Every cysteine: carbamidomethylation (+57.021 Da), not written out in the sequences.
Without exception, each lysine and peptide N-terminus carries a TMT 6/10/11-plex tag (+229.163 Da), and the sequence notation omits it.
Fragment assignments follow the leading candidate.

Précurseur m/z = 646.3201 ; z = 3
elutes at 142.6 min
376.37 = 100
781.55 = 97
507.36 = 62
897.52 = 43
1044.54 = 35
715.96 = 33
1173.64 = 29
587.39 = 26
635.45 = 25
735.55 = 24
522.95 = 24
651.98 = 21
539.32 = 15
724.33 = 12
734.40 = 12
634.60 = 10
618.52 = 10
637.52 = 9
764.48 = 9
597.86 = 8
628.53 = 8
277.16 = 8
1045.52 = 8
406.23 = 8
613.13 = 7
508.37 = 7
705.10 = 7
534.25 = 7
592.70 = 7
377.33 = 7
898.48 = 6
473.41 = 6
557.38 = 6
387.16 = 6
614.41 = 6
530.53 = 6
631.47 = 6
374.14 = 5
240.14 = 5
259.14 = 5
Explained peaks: 376.37 -> y1 +K | 507.36 -> y2 +M | 635.45 -> y3 +Q | 764.48 -> y4 +E | 724.33 -> y9^2+ | 734.40 -> b4 | 897.52 -> b5 +Y | 1044.54 -> b6 +F | 522.95 -> b6^2+ | 1173.64 -> b7 +E | 651.98 -> b8^2+ +E | 715.96 -> b9^2+ +Q | 781.55 -> b10^2+ +M | 587.39 -> b3-H2O or b7^2+ | 508.37 -> y2 isotope | 898.48 -> b5 isotope | 1045.52 -> b6 isotope
Peptide: M[Oxidation]LDEYFEEQMK
Confidence: 0.99
Modified residues: oxidation on M1
Molecular formula: C80[13C]8H135N15[15N]2O27S2
Monoisotopic mass: 1935.9364 Da
Error: +1.1 ppm
Explained intensity: 74%
Bonds covered: 8 of 10
Measured neutral mass: 1935.938 Da

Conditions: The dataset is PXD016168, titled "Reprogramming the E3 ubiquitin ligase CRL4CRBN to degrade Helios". In terms of species, the sample is from Homo sapiens. Recorded for this sample: run type: fraction series; strain: Jurkat; material: cells; health: T-cell acute lymphoblastic leukemia cell line; time: 4 hours; tmt channels: vehicle (DMSO) x3, ALV1 1 µM, ALV2 1 µM; fraction: 19. Peptides were produced with trypsin as the protease. Run on Orbitrap Fusion Lumos, fragmented with CID. The fragment scans are low resolution (about ±0.5 m/z).